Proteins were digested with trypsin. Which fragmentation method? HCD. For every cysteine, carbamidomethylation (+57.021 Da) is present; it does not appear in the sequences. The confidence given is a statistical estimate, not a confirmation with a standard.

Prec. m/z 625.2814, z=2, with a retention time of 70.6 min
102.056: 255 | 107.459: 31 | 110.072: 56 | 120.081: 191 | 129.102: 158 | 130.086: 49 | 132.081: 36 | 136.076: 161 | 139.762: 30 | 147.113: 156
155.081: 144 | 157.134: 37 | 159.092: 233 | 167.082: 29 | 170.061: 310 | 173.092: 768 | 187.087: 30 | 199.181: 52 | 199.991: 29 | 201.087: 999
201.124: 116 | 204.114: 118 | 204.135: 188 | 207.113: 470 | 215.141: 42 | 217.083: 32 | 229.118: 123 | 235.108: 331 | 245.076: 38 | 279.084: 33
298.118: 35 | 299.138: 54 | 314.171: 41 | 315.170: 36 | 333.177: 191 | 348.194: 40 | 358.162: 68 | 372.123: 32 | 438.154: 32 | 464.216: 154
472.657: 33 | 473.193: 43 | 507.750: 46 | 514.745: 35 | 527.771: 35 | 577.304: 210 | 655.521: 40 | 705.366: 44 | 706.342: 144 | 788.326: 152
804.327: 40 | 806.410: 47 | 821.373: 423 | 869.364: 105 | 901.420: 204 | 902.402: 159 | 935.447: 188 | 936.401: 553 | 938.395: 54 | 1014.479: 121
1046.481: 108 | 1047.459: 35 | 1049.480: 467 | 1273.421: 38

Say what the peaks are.
- 102.056: imm. E
- 129.102: y1-H2O
- 130.086: y1-NH3
- 147.113: y1
- 173.092: a2
- 201.087: b2
- 201.124: int(LD-CO)
- 204.135: y2
- 217.083: int(N[Deamidated]E-CO)
- 229.118: int(LD)
- 245.076: int(N[Deamidated]E)
- 314.171: b3
- 315.170: y3-H2O
- 333.177: y3
- 358.162: int(ELD)
- 464.216: y4
- 577.304: y5
- 706.342: y6
- 821.373: y7
- 936.401: y8
- 1049.480: y9

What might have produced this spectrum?
AELDN[Deamidated]ELMEGK (0.90)